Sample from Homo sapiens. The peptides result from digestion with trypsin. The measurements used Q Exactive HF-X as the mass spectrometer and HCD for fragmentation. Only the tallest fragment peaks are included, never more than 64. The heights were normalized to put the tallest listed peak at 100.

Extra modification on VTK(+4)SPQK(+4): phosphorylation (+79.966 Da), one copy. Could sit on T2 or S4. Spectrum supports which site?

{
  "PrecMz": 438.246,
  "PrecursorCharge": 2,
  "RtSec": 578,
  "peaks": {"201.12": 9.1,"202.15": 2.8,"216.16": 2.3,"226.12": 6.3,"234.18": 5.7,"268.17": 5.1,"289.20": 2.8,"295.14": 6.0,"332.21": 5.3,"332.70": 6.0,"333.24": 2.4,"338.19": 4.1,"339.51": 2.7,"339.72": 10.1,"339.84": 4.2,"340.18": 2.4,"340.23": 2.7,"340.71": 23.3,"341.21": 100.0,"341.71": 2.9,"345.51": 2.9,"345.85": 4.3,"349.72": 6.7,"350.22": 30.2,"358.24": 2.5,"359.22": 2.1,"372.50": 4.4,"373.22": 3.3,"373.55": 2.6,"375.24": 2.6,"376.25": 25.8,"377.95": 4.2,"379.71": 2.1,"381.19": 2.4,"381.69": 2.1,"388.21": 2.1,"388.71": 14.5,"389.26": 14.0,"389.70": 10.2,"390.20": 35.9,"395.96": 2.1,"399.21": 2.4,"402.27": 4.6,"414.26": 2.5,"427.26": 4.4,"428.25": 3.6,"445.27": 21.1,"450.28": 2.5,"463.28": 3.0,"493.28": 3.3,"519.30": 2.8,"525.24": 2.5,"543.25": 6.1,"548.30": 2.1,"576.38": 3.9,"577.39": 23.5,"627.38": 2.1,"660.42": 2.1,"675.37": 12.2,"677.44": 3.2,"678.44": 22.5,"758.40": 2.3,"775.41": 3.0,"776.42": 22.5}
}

The modified site is S4, giving VTK(+4)S(ph)PQK(+4). When tested against b2 at 201.12, y4 at 543.25 and y5 at 675.37, the placement at S4 holds and the placement at T2 does not.

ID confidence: near certain
Explained peaks:
| m/z | ion |
|---|---|
| 201.12 | b2 |
| 289.20 | y5-H3PO4++ |
| 333.24 | b3 |
| 338.19 | y5++ |
| 339.72 | y6-H3PO4++ |
| 358.24 | y3-H2O |
| 359.22 | y3-NH3 |
| 376.25 | y3 |
| 379.71 | y6-H2O++ |
| 388.71 | y6++ |
| 389.26 | p-H3PO4++ |
| 402.27 | b4-H3PO4 |
| 445.27 | y4-H3PO4 |
| 525.24 | y4-H2O |
| 543.25 | y4 |
| 577.39 | y5-H3PO4 |
| 627.38 | b6-H3PO4 |
| 675.37 | y5 |
| 678.44 | y6-H3PO4 |
| 758.40 | y6-H2O |
| 776.42 | y6 |